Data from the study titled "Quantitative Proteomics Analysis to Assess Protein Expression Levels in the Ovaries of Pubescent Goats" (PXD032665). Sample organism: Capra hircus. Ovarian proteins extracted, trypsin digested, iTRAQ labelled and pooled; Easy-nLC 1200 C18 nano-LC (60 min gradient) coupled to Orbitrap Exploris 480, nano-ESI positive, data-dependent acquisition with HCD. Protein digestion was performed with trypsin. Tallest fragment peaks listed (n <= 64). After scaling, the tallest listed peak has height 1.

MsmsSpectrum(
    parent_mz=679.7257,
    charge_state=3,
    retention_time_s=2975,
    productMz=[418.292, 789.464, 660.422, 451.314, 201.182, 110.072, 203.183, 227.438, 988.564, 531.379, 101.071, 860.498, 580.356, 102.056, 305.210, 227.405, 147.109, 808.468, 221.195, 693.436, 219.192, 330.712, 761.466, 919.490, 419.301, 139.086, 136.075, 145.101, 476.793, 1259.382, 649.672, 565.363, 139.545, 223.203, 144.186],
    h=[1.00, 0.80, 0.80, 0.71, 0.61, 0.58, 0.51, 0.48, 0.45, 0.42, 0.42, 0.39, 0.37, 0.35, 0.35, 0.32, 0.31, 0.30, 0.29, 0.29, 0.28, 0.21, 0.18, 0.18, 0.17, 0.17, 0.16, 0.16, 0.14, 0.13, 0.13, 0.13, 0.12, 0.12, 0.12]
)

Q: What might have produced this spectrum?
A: [iTRAQ8plex]-LLEEAQLQDLEK[iTRAQ8plex] [0.99]

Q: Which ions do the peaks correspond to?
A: {"immonium Q": 101.071, "immonium E": 102.056, "tag ion": 305.210, "b1": 418.292, "y1": 451.314, "b2": 531.379, "y2": 580.356, "b3": 660.422, "y3": 693.436, "a4": 761.466, "b4": 789.464, "y4": 808.468, "b5": 860.498, "y5-NH3": 919.490, "b6": 988.564}

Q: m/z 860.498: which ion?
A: m/z: 860.498 | Ion: b5 | Description: the first 5 residues (LLEEA), charge 1+

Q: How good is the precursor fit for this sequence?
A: The deviation from the calculated m/z of 679.7278 is -3.1 ppm.

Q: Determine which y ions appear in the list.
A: y1, y2, y3 and y4.

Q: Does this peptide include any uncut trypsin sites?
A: Missed cleavages: none.